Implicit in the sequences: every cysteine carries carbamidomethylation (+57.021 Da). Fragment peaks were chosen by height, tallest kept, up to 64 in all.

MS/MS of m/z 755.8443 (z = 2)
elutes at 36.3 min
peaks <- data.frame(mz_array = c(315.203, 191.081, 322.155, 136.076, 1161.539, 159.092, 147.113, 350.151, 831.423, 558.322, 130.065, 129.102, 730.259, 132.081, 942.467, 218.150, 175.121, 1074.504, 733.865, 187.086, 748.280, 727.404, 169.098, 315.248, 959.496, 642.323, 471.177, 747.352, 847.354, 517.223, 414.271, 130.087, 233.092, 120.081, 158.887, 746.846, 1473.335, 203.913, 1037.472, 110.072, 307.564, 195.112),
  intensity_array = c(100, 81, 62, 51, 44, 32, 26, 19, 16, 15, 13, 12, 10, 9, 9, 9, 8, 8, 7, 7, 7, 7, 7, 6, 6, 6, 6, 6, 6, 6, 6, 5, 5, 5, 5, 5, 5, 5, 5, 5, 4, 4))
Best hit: YWSDQGTDSGVPAK
Posterior probability: 0.99
Theoretical neutral mass: 1509.6736 Da; Organism: Homo sapiens; Neutral mass: 1509.674 Da; Residues whose order the peaks leave open: Y1-W2, G6-D8, S9-G10
Peaks accounted for:
  129.10 y1-H2O
  130.09 y1-NH3
  136.08 immonium Y
  147.11 y1
  159.09 immonium W
  169.10 int PA
  218.15 y2
  315.20 y3
  322.16 a2
  350.15 b2
  414.27 y4
  558.32 y6
  746.85 prec-H2O^2
  747.35 prec-H2O^2 isotope
  831.42 y9
  942.47 y10-NH3
  959.50 y10
  1074.50 y11
  1161.54 y12

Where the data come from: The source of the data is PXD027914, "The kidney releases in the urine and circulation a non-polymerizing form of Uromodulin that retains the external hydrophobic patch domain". Source organism: Homo sapiens. Sample details: material: urine; method: Orbitrap Exploris 480, FAIMS 3 compensation voltages, 180 min gradient. The sample was digested using trypsin. Which fragmentation method? HCD.